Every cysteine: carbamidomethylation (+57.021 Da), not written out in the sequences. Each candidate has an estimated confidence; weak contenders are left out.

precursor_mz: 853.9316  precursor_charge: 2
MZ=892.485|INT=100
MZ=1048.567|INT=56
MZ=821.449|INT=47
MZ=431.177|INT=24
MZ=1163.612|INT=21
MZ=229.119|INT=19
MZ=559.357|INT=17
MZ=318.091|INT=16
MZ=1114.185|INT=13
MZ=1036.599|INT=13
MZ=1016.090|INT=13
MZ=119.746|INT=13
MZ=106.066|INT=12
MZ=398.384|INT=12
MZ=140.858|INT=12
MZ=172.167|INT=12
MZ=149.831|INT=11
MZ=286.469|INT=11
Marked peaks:
| m/z | ion |
|---|---|
| 559.36 | y5 |
| 821.45 | y7 |
| 892.49 | y8 |
| 1048.57 | y10 |
| 1163.61 | y11 |
| 229.12 | b2 |
| 431.18 | b4 |
| 318.09 | internal-DSD |
Peptide: LDSDLDGVAFDTLAVR
ID confidence: high, 90%
Not ruled out: none
Precursor error: -2.1 ppm | Neutral mass: 1705.849 Da | Stretches of unproven order: L1-D2, S3-D4, G7-V8, F10-D11, T12-R16

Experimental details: Digestion enzyme: trypsin. Data were collected on Q Exactive.